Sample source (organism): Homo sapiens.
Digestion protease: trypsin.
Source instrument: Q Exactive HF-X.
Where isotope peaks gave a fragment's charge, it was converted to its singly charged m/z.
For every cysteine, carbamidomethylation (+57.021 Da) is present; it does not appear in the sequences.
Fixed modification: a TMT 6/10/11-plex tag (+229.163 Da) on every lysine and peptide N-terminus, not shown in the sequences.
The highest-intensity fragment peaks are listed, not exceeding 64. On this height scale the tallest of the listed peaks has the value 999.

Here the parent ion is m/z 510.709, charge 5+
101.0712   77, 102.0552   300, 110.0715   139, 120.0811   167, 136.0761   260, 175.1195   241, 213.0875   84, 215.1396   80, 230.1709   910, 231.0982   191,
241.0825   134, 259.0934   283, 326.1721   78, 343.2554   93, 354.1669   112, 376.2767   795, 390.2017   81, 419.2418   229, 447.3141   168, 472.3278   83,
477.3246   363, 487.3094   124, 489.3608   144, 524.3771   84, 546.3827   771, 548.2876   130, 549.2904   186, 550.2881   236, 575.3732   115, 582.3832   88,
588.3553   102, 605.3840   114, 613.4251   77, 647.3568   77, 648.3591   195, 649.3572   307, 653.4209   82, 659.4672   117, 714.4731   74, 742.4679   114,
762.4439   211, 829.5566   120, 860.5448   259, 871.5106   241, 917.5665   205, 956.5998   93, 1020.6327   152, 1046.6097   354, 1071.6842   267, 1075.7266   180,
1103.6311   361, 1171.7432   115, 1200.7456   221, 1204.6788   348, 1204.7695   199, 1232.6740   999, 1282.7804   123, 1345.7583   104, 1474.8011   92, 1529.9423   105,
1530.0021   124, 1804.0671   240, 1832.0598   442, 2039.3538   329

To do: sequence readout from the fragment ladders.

A neutral mass of 2548.509 Da follows from the precursor at m/z 510.709 with charge 5+.

y fragments, read from the C-terminus, starting with one water and one proton (19.018):
y1 376.2767: +357.2589 = K(+229.16)
y2 477.3246: +101.0479 = T
y3 605.3840: +128.0594 = Q
y5 1075.7266: +470.3426 = a gap that fits K(+229.16) + L/I (order open)
y6 1204.7695: +129.0429 = E
From the last y ion up to MH+: 1344.75 = an unread stretch

Reading from the N-terminal end, the b series starts at a proton (1.007):
b1 390.2017: +389.1944 = C(+57.02) with the terminal +229.16
b3 860.5448: +470.3431 = a gap that fits K(+229.16) + L/I (order open)
b4 917.5665: +57.0217 = G
b5 1046.6097: +129.0432 = E
b6 1103.6311: +57.0214 = G
b7 1232.6740: +129.0429 = E
b8 1345.7583: +113.0843 = L/I
b9 1474.8011: +129.0428 = E
b10 1832.0598: +357.2587 = K(+229.16)

Across the two ladders, b 1832.0598 to the complement of y 605.3840: 113.08 = L/I

These steps get as far as C(470.3431 Da)GEGELEKLQTK, leaving the gaps open. Any L could be I.

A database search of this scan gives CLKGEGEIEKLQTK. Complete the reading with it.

LK[TMT6plex] weighs 470.342, for the gap of 470.3431.
The peptide's calculated mass is 2548.507 Da.

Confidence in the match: 99%
Fragment assignments: 1232.6740 is b7 | 230.1709 is whole tag | 376.2767 is y1 | 1832.0598 is b10 | 477.3246 is y2 | 1103.6311 is b6 | 1046.6097 is b5 | 1204.6788 is a7 | 102.0552 is imm E | 860.5448 is b3 | 1804.0671 is a10 | 917.5665 is b4 | 1204.7695 is y6 | 1075.7266 is y5 | 605.3840 is y3 | 1345.7583 is b8 | 588.3553 is y3-NH3 | 1474.8011 is b9 | 390.2017 is b1 | 101.0712 is imm Q